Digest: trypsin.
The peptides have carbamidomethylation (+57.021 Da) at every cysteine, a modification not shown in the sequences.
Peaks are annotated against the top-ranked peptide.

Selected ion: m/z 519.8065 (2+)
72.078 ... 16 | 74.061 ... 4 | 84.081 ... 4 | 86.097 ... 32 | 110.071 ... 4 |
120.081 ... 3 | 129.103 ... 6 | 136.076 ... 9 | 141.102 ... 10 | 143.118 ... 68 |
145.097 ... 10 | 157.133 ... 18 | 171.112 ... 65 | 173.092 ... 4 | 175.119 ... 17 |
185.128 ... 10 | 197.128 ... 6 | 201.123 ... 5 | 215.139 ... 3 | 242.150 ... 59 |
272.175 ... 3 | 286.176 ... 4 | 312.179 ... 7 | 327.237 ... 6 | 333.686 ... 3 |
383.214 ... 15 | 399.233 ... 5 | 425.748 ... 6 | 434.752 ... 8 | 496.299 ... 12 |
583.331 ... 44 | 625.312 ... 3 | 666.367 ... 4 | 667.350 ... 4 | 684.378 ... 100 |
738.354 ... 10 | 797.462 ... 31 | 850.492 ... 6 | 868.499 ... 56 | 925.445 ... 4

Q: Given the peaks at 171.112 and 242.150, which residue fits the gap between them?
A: A difference of 71.038 is observed; it matches alanine (A), residue mass 71.037.

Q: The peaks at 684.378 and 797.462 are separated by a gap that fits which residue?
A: Observed 113.084, residue mass 113.084, matched to leucine or isoleucine (L/I).

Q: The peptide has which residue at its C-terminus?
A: Arginine, written R.

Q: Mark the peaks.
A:
684.378	y6+
143.118	a2+
171.112	b2+
242.150	b3+
868.499	y8+
583.331	y5+
86.097	imm. L/I
797.462	y7+
157.133	AL-CO internal
175.119	y1+
383.214	y3+
496.299	y4+
185.128	AL internal
434.752	y8++
312.179	y2+
425.748	y8-H2O++
197.128	LT-H2O internal
850.492	y8-H2O+
201.123	SL internal
399.233	y7++
286.176	ALT internal
666.367	y6-H2O+
110.071	imm. H
74.061	imm. T
667.350	y6-NH3+
215.139	LT internal
333.686	y6-H2O++

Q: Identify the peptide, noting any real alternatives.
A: AVALTSLAHR (0.99)

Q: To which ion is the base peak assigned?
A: m/z 684.378 is due to y6+, that is, the last 6 residues (TSLAHR), charge 1+.